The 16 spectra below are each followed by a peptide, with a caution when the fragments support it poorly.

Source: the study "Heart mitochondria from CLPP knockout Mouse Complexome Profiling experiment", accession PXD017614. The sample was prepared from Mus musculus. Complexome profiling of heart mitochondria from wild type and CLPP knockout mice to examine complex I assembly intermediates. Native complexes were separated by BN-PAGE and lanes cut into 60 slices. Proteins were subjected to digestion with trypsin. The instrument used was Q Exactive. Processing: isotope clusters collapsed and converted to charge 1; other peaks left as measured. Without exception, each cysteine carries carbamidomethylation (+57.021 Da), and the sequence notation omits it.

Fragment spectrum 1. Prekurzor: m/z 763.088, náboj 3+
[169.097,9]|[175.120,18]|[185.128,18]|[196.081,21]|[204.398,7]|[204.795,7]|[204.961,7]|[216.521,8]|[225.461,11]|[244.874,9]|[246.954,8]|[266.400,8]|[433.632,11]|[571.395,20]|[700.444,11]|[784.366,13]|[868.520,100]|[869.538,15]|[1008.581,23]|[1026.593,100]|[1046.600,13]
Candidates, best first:
* ALIGMTAGATGAFVGTPAEVALIR (probable)
Elemental formula: C102H171N27O30S
Theoretical neutral mass: 2286.2406 Da
Interpreted peaks:
- y1, 175.120
- y5, 571.395
- y6, 700.444
- y8, 868.520
- y10, 1026.593
- b2, 185.128
- y10-H2O, 1008.581
- PA internal, 169.097

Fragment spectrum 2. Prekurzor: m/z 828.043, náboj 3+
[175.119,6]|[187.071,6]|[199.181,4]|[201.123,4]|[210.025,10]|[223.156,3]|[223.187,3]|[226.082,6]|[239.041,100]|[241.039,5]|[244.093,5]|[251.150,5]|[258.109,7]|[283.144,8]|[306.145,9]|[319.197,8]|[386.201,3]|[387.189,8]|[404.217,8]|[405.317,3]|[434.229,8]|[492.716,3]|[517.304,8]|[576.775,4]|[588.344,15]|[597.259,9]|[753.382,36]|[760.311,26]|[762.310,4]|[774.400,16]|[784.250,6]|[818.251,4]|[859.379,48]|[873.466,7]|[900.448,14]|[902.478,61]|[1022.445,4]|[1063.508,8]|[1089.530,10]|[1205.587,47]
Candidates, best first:
* HIDCAYVYQNESEVGEAIQEK (confident)
Elemental formula: C106H160N28O39S
Theoretical neutral mass: 2481.1118 Da
Interpreted peaks:
- y3, 404.217
- y4, 517.304
- y5, 588.344
- y7, 774.400
- y8, 873.466
- y10, 1089.530
- b2, 251.150
- b6, 760.311
- b7, 859.379
- b8, 1022.445
- y3-H2O, 386.201
- y3-NH3, 387.189
- a2, 223.156
- GEA internal, 258.109

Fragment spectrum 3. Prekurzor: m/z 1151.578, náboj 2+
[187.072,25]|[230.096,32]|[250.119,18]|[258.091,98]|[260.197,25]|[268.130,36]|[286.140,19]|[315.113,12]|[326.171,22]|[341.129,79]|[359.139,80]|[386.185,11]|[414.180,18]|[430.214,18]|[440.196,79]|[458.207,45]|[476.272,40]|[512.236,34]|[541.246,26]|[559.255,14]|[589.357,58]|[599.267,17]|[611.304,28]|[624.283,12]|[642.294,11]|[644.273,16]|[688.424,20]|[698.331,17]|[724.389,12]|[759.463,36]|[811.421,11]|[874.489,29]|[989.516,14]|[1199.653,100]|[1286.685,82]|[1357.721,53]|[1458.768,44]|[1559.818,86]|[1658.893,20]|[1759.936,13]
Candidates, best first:
* GEVPCTVTTASPLDDAVLSELK (confident)
Elemental formula: C98H164N24O37S
Theoretical neutral mass: 2301.1410 Da
Interpreted peaks:
- y2, 260.197
- y4, 476.272
- y5, 589.357
- y6, 688.424
- y7, 759.463
- y8, 874.489
- y9, 989.516
- y11, 1199.653
- y12, 1286.685
- y13, 1357.721
- y14, 1458.768
- y15, 1559.818
- y16, 1658.893
- y17, 1759.936
- b2, 187.072
- b3, 286.140
- b6, 644.273
- b3-H2O, 268.130
- PC-CO internal, 230.096
- PC internal, 258.091
- EVP internal, 326.171
- PCT-H2O internal, 341.129
- PCT internal, 359.139
- VPCT internal, 458.207
- PLDDA internal, 512.236
- PCTVT internal, 559.255
- PLDDAV internal, 611.304

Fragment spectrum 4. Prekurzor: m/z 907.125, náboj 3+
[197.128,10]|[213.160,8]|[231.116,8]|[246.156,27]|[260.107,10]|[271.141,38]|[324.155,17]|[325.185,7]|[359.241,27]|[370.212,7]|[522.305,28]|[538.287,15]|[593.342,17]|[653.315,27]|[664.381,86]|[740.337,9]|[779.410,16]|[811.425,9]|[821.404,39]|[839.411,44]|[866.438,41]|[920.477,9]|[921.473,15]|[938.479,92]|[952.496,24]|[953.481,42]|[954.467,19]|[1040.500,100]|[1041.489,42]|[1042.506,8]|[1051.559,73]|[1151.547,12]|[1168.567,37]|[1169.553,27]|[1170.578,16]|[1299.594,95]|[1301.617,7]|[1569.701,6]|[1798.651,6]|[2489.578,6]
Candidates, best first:
* VPPETIDSVIVGNVMQSSSDAAYLAR (confident)
Elemental formula: C117H191N31O41S
Theoretical neutral mass: 2718.3534 Da
Interpreted peaks:
- y2, 246.156
- y3, 359.241
- y4, 522.305
- y5, 593.342
- y6, 664.381
- y7, 779.410
- y8, 866.438
- y9, 953.481
- y10, 1040.500
- y11, 1168.567
- y12, 1299.594
- y15, 1569.701
- b2, 197.128
- b8, 839.411
- b9, 938.479
- b10, 1051.559
- y11-NH3, 1151.547
- b8-H2O, 821.404
- b9-H2O, 920.477
- a8, 811.425
- VI internal, 213.160
- VM internal, 231.116
- MQ internal, 260.107
- VGN internal, 271.141
- PPE internal, 324.155
- VGNV internal, 370.212
- PPETI internal, 538.287
- PPETID internal, 653.315

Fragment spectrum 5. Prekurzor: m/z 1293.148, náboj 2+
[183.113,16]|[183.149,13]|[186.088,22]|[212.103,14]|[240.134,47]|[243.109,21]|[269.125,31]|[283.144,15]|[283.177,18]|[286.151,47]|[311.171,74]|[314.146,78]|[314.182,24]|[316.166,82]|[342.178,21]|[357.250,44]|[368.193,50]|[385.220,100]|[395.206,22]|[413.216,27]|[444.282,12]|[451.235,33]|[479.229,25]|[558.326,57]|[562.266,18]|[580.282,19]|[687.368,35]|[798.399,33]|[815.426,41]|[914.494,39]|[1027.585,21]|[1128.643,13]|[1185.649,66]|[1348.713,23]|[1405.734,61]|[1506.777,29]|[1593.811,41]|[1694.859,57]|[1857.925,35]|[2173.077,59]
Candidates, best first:
* AGGAGVPAFYTSTGYGTLVQEGGSPIK (confident)
Elemental formula: C116H177N29O38
Theoretical neutral mass: 2584.2809 Da
Interpreted peaks:
- y3, 357.250
- y4, 444.282
- y6, 558.326
- y7, 687.368
- y8, 815.426
- y9, 914.494
- y10, 1027.585
- y12, 1185.649
- y13, 1348.713
- y14, 1405.734
- y15, 1506.777
- y16, 1593.811
- y17, 1694.859
- y18, 1857.925
- y21, 2173.077
- b3, 186.088
- b5, 314.146
- b6, 413.216
- y8-NH3, 798.399
- b6-H2O, 395.206
- a5, 286.151
- a6, 385.220
- GGAG internal, 243.109
- PAF internal, 316.166
- PAFY internal, 479.229

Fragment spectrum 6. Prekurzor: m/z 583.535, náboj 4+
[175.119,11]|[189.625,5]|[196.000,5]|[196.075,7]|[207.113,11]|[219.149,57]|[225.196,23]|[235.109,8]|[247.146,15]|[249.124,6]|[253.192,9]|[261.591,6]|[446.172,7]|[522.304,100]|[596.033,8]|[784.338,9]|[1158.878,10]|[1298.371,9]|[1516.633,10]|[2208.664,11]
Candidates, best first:
* FVLQDGAHHM[Oxidation]VDSNEISFIR (possible)
Interpreted peaks:
- y1, 175.119
- y4, 522.304
- b2, 247.146
- b14(2+), 784.338
- a2, 219.149
- SF-CO internal, 207.113
- SF internal, 235.109

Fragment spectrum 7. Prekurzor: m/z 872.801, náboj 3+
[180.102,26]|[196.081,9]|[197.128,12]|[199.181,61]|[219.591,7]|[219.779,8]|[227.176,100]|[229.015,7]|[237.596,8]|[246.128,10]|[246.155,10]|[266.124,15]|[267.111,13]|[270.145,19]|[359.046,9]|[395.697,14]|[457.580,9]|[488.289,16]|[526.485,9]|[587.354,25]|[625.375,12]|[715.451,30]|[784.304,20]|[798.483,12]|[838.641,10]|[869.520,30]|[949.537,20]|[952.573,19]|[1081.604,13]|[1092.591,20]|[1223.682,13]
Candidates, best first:
* LLVEHQGVSFLLAEM[Oxidation]AM[Oxidation]KVELAR (probable)
Elemental formula: C116H194N30O34S2
Theoretical neutral mass: 2615.3815 Da
Interpreted peaks:
- y2, 246.155
- y4, 488.289
- y5, 587.354
- y6, 715.451
- b2, 227.176
- b11, 1223.682
- y7-CH4SO, 798.483
- y8-CH4SO, 869.520
- b10-H2O, 1092.591
- a2, 199.181
- HQ internal, 266.124
- EH internal, 267.111

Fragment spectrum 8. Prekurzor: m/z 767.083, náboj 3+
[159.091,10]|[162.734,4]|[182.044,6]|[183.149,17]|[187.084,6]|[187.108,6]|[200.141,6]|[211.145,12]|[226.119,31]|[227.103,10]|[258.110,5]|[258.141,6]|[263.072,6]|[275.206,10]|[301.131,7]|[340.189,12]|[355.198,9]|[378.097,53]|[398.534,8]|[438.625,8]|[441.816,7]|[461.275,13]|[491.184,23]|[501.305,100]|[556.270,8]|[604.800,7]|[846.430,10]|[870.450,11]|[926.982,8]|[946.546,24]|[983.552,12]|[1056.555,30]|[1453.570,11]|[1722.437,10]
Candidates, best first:
* AKAEGLWNLFLPLETDPEKK (probable)
Elemental formula: C107H167N25O31
Theoretical neutral mass: 2298.2260 Da
Interpreted peaks:
- y2, 275.206
- y4, 501.305
- y7, 846.430
- y9, 1056.555
- b2, 200.141
- b8, 870.450
- AEG internal, 258.110
- PLE internal, 340.189
- PEK internal, 355.198
- imm. W, 159.091

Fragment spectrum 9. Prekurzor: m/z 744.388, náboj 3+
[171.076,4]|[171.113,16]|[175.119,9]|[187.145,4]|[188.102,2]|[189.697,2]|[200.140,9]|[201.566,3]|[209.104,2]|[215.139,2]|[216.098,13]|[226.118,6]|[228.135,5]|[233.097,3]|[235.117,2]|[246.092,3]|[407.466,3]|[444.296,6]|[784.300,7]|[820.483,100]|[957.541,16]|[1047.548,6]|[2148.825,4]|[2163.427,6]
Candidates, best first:
* AVTNMTLNFGPQHPAAHGVLR (probable)
Elemental formula: C98H155N31O27S
Theoretical neutral mass: 2230.1429 Da
Interpreted peaks:
- y1, 175.119
- y4, 444.296
- y8, 820.483
- y9, 957.541
- b2, 171.113
- TL-CO internal, 187.145
- TN-CO internal, 188.102
- LN-CO internal, 200.140
- AH internal, 209.104
- TL internal, 215.139
- TN internal, 216.098
- PQ internal, 226.118
- LN internal, 228.135
- MT internal, 233.097
- HP internal, 235.117
- NM internal, 246.092

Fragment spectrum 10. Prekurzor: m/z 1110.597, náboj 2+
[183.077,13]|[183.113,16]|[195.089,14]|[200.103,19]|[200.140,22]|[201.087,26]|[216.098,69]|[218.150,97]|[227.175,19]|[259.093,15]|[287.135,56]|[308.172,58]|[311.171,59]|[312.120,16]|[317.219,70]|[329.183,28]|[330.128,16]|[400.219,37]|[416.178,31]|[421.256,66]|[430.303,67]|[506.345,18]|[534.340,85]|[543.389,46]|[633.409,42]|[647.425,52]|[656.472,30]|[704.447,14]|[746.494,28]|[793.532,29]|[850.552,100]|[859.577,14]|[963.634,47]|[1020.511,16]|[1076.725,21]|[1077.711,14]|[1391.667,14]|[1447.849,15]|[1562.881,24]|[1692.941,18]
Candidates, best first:
* ISQAEEDDQQLLGHLLLVAK (confident)
Elemental formula: C97H162N26O33
Theoretical neutral mass: 2219.1798 Da
Interpreted peaks:
- y2, 218.150
- y3, 317.219
- y4, 430.303
- y5, 543.389
- y6, 656.472
- y7, 793.532
- y8, 850.552
- y9, 963.634
- y10, 1076.725
- y14, 1562.881
- b3, 329.183
- b4, 400.219
- y2-H2O, 200.140
- b2-H2O, 183.113
- b3-H2O, 311.171
- AE-H2O internal, 183.077
- GH internal, 195.089
- QA internal, 200.103
- AE internal, 201.087
- SQ internal, 216.098
- LL internal, 227.175
- EE internal, 259.093
- SQA internal, 287.135
- LGH internal, 308.172
- AEE-H2O internal, 312.120
- AEE internal, 330.128
- SQAE internal, 416.178
- LLGH internal, 421.256

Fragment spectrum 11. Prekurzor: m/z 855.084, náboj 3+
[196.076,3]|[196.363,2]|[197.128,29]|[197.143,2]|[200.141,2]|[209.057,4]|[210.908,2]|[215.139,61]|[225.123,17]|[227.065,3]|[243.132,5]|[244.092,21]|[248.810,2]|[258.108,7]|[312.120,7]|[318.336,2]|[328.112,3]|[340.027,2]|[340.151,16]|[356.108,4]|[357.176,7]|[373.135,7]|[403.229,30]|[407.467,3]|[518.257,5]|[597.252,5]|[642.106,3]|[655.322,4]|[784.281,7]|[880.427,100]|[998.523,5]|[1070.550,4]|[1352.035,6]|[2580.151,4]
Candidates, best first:
* EIDQEAAVEVSQLRDPQHDLDR (possible)
Interpreted peaks:
- y3, 403.229
- y4, 518.257
- y5, 655.322
- y7, 880.427
- b2, 243.132
- b2-H2O, 225.123
- b3-H2O, 340.151
- b5-H2O, 597.252
- a2, 215.139
- DQ internal, 244.092
- QE internal, 258.108
- IDQ internal, 357.176
- DQE internal, 373.135

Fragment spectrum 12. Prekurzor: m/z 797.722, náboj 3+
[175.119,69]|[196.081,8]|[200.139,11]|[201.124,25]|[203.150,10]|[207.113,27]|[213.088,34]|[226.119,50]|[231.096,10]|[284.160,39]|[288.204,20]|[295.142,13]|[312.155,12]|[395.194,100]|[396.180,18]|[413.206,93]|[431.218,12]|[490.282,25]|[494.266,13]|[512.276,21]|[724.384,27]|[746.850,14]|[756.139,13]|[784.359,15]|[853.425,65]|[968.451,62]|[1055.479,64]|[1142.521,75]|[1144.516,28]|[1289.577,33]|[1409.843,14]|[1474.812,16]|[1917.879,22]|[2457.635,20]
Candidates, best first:
* ETVTVLPGASFFSSDESFAMIR (confident)
Elemental formula: C107H163N25O35S
Theoretical neutral mass: 2390.1464 Da
Interpreted peaks:
- y1, 175.119
- y2, 288.204
- y4, 490.282
- y6, 724.384
- y7, 853.425
- y8, 968.451
- y9, 1055.479
- y10, 1142.521
- y11, 1289.577
- b2, 231.096
- b4, 431.218
- b2-H2O, 213.088
- b3-H2O, 312.155
- b4-H2O, 413.206
- b5-H2O, 512.276
- TV internal, 201.124
- PGA internal, 226.119
- FF internal, 295.142

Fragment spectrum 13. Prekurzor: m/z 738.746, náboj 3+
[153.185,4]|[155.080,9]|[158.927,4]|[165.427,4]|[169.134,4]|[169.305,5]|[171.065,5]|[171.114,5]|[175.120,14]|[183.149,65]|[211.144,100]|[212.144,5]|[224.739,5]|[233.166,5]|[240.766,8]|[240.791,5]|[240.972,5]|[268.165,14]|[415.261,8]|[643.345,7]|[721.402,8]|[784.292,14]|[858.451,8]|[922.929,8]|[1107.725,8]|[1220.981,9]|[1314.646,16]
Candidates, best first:
* IPVPILPGLPMNNHGNYIVR (probable)
Elemental formula: C102H164N28O25S
Theoretical neutral mass: 2213.2143 Da
Interpreted peaks:
- y1, 175.120
- y6, 721.402
- y7, 858.451
- y11, 1314.646
- b2, 211.144
- a2, 183.149
- PG internal, 155.080
- GL internal, 171.114
- LPG internal, 268.165

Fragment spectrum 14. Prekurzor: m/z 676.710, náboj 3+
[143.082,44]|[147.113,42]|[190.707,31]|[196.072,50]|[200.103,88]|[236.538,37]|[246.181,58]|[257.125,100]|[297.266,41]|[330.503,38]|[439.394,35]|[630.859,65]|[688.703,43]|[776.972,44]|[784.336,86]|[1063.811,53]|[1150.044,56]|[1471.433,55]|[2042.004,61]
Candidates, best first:
* AAGAQIQGMKEVLASDLVVK (possible)
Interpreted peaks:
- y1, 147.113
- y2, 246.181
- b2, 143.082
- b3, 200.103
- GAQ internal, 257.125

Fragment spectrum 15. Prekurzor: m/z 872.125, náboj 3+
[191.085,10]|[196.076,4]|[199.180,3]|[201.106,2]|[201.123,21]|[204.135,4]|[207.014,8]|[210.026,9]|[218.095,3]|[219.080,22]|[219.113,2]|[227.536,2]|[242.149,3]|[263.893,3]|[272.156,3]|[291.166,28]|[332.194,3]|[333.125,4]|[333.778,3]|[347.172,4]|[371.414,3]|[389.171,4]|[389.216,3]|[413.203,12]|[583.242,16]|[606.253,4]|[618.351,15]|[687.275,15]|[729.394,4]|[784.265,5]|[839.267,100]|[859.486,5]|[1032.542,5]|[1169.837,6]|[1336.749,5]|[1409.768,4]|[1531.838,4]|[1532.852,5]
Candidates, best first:
* M[Oxidation]ANQFALYKPVTDLFLQLVDSGK (probable)
Elemental formula: C120H188N28O35S
Theoretical neutral mass: 2613.3513 Da
Interpreted peaks:
- y2, 204.135
- y3, 291.166
- y6, 618.351
- y8, 859.486
- y14, 1531.838
- b2, 219.080
- b3, 333.125
- y4-NH3, 389.171
- a2, 191.085
- QFA internal, 347.172
- YKP internal, 389.216
- PVTD internal, 413.203
- y14+i, 1532.852

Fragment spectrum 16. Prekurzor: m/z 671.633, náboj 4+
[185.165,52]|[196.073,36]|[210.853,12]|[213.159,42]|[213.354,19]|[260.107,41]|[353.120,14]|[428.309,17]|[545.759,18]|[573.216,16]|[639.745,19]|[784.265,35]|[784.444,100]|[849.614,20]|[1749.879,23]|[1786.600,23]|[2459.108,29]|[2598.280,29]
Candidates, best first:
* LVLAGGPLGIMQAVLDHTIPYLHVR (possible)
Interpreted peaks:
- y6, 784.444
- b2, 213.159
- a2, 185.165